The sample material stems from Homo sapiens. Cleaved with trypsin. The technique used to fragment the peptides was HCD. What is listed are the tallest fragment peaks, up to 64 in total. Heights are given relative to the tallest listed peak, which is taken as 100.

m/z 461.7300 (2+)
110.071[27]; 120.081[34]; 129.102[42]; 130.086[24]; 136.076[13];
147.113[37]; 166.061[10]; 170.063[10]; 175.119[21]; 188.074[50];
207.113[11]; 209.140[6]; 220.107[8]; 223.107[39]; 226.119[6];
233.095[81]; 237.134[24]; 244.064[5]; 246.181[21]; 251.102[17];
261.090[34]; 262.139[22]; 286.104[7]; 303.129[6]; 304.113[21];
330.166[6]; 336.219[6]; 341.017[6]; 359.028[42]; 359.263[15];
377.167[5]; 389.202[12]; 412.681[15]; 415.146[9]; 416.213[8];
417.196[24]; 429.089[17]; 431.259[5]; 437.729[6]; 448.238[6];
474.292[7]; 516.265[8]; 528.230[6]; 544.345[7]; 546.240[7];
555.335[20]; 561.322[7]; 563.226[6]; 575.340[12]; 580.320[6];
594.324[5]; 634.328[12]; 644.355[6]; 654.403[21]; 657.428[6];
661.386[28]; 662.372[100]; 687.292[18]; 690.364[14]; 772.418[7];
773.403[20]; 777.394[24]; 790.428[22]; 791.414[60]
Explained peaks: 147.113 is y1 +K | 246.181 is y2 +V | 359.263 is y3 +L | 474.292 is y4 +N(+0.98) | 575.340 is y5 +T | 662.372 is y6 +S | 791.414 is y7 +E | 261.090 is b2 +ME | 129.102 is y1-H2O | 130.086 is y1-NH3 | 644.355 is y6-H2O | 773.403 is y7-H2O | 233.095 is a2 | 286.104 is int(STN(+0.98)-H2O) | 304.113 is int(STN(+0.98)) | 330.166 is int(TN(+0.98)L) | 417.196 is int(STN(+0.98)L)
Sequence: MESTN(+0.98)LVK
Confidence: 99%
Modifications: deamidation on N5
Elemental formula: C38H67N9O15S
Theoretical neutral mass: 921.4477 Da
Intensity explained: 43%
Bond coverage: 7 of 7
Taxon: Homo sapiens
Neutral mass: 921.445 Da
Stretches of unproven order: none